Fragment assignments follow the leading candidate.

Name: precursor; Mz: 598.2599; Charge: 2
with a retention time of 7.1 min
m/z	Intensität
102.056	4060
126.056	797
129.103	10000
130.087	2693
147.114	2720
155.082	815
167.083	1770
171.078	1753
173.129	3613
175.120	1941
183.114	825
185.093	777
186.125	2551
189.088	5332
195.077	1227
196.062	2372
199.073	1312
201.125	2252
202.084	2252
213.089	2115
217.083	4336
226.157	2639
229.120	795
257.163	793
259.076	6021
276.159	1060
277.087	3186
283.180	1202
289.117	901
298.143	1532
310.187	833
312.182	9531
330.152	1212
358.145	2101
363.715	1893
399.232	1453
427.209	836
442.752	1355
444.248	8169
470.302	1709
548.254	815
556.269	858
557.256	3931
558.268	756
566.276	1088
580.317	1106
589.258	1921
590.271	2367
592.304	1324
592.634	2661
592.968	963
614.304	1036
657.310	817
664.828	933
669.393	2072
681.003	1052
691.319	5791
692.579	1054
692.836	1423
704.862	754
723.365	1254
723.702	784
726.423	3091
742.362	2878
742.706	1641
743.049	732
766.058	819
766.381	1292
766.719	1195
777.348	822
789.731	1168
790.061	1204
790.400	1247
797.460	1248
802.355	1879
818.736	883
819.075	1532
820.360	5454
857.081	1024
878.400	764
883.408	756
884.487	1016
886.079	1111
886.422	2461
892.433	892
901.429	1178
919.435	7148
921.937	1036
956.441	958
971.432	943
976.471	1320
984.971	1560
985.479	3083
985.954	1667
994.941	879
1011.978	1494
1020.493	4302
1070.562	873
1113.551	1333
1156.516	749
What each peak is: 175.120 (y1 +R) | 312.182 (y2 +H) | 427.209 (y3 +D) | 590.271 (y4 +Y) | 691.319 (y5 +T) | 820.360 (y6 +E) | 919.435 (y7 +V) | 277.087 (b2 +EM[+15.9949]) | 802.355 (y6-H2O) | 901.429 (y7-H2O) | 213.089 (b2-CH4SO) | 259.076 (b2-H2O) | 358.145 (b3-H2O) | 102.056 (a1) | 589.258 (prec-H2O++)
ID: EM[+15.9949]VETYDHR (prob. 99%)
Mods: oxidation on M2; Calculated monoisotopic mass: 1194.4975 Da; Precursor mass error: +6.4 ppm; Explained intensity: 28%; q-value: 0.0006; From protein: Aminotransferase (DEACI_1965, A0A8S0VXT4); Measured neutral mass: 1194.505 Da
Probably mixed in: ISESNSAAGKAEGSGRPAEDGESAGPKPAEK, 5+, precursor 597.69. Ions: 147.114 (y1) | 201.125 (b2) | 276.159 (y2) | 444.248 (y4) | 669.393 (y6) | 726.423 (y7) | 797.460 (y8) | 884.487 (y9)

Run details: The analysed material came from Acididesulfobacillus acetoxydans. The sample: strain: DSM 29876; material: cells; medium: anoxic basal medium with glycerol and yeast extract; time: mid-exponential phase; treatment: sulfate as electron acceptor (20 mM sulfate). The peptides result from digestion with trypsin. Tandem mass spectra were obtained on Orbitrap Exploris 480 by means of HCD fragmentation.